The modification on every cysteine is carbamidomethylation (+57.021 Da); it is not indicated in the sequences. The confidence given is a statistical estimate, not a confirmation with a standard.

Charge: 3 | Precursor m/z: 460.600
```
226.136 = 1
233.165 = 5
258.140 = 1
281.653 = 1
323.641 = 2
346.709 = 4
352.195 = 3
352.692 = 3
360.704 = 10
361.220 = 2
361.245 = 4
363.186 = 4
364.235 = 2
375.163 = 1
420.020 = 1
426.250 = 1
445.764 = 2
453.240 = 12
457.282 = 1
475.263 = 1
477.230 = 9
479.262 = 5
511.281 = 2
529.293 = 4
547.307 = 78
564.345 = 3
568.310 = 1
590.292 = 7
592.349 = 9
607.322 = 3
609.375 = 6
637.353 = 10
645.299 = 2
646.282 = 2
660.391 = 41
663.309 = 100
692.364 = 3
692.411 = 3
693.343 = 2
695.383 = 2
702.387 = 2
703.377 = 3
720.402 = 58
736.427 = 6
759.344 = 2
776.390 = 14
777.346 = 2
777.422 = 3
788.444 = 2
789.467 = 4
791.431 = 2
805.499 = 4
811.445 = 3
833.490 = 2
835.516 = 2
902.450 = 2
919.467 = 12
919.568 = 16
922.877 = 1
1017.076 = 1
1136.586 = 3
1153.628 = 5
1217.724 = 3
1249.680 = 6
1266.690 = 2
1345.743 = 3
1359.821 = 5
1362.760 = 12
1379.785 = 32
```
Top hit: LLHDLQIGEK[hydroxyisobutyryl]K (probable)
PTMs: hydroxyisobutyrylation on K10 | Calculated mass: 1378.7820 Da | Intensity explained: 50% | Bonds covered: 9 of 10 | From protein: RNA-binding protein 25 (Rbm25, B2RY56) | Position in protein: 146-156 | Measured neutral mass: 1378.778 Da
Fragment matches: b6-NH3++ 352.195 | b6++ 360.704 | y2 361.245 | b3 364.235 | b8++ 445.764 | b4 479.262 | y4-H2O 529.293 | y4 547.307 | y9-H2O++ 568.310 | b5 592.349 | y5 660.391 | a6 692.411 | b6-H2O 702.387 | b6-NH3 703.377 | b6 720.402 | y6 788.444 | a7 805.499 | b7 833.490 | y9-NH3 1136.586 | y9 1153.628 | y10-NH3 1249.680 | y10 1266.690 | precursor 1379.785

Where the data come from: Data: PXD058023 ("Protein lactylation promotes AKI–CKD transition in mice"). The sample was obtained from Mus musculus. Sample conditions: material: kidney. The peptides come from proteins digested with trypsin. Acquisition instrument: timsTOF Pro. Peaks come from MaxQuant's processed lists, in which most multiply charged fragments are given as 1+.